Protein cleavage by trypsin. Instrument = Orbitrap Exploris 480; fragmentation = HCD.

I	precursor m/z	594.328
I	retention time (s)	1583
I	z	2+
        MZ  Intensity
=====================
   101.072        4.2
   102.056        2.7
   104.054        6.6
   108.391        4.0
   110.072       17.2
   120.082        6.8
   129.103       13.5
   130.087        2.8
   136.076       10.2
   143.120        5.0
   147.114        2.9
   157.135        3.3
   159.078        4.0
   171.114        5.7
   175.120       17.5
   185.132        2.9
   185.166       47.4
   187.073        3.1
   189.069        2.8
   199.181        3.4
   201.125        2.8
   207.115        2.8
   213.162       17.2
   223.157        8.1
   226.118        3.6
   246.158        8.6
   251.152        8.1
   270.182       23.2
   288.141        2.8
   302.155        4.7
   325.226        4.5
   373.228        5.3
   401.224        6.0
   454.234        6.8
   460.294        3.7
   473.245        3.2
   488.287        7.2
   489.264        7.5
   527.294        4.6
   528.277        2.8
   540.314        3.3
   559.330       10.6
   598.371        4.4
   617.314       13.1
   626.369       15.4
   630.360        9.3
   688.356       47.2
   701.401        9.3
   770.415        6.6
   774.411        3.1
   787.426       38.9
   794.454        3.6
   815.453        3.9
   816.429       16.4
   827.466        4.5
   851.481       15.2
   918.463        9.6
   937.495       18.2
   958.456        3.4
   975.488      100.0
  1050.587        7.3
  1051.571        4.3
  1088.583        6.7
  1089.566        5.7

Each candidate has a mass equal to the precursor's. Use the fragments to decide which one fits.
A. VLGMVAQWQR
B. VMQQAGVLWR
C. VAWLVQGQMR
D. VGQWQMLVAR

Best fit: A
Totals of matched b and y ions: 11 for A, 4 for B, 3 for C and 3 for D.

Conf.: 0.99
Interpreted peaks:
- Imm-Q, 101.072
- Imm-M, 104.054
- internal LG-28, 143.120
- internal LG, 171.114
- y1, 175.120
- a2, 185.166
- internal GM, 189.069
- b2, 213.162
- b3, 270.182
- internal GMV, 288.141
- internal LGM, 302.155
- a4, 373.228
- b4, 401.224
- y3, 489.264
- y4, 617.314
- y5, 688.356
- y6, 787.426
- y7, 918.463
- y8-17, 958.456
- y8, 975.488
- y9, 1088.583